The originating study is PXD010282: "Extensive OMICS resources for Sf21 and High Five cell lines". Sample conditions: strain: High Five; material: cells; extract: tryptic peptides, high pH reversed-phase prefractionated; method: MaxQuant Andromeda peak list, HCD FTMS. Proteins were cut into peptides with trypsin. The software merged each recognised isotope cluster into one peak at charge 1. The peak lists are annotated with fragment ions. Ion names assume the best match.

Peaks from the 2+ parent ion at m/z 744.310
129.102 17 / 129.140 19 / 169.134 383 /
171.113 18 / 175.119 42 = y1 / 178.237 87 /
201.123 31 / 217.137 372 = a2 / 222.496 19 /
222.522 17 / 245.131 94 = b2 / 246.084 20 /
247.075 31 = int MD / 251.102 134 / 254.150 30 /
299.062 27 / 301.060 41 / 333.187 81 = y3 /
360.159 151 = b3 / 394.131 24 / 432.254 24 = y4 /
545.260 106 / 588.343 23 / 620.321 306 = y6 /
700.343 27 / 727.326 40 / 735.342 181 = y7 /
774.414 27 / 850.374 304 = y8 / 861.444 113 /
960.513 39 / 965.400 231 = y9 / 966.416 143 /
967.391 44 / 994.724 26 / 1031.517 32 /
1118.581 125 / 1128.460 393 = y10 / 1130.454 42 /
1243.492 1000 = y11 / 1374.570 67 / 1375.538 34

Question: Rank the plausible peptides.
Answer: LMDYDDDGMVSAR
Conf.: 99%

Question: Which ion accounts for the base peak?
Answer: The signal at m/z 1243.492 is annotated y11: the last 11 residues (DYDDDGMVSAR), charge 1+.

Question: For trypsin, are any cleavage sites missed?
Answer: No site was missed.

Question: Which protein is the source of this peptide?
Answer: TBC1 domain family member 9 (LOC113504654, A0A7E5WQ48, Trichoplusia ni), residues 845 to 857.

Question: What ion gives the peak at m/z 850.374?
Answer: m/z 850.374 represents y8, namely the last 8 residues (DDGMVSAR), charge 1+.